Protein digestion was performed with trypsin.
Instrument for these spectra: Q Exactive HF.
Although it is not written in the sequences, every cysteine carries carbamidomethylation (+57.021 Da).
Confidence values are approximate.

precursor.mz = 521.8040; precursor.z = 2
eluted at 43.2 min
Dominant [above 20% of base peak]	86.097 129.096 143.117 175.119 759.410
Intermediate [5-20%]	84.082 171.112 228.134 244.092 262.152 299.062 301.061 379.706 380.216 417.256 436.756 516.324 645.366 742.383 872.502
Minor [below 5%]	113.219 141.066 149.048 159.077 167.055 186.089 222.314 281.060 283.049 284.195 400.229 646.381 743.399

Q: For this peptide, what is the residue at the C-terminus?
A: R (arginine).

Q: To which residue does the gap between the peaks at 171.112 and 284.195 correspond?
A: Peak-to-peak difference 113.083; matches leucine or isoleucine (L/I), residue mass 113.084.

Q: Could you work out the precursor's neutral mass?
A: 1041.593 Da, i.e. (m/z − 1.00728) × 2.

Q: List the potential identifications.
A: GLINEVNKR
Match probability: 99%
Competing matches: none

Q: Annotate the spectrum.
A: y1 at 175.119, y3 at 417.256, y4 at 516.324, y5 at 645.366, y6 at 759.410, y6++ at 380.216, y7 at 872.502, y7++ at 436.756, b2 at 171.112, b3 at 284.195, y3-NH3 at 400.229, y6-NH3 at 742.383, a2 at 143.117, int(IN) at 228.134, int(NE) at 244.092, immonium K-NH3 at 84.082, immonium L/I at 86.097

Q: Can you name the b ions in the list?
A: b2 and b3.

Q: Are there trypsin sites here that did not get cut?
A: The peptide has 1, after K8.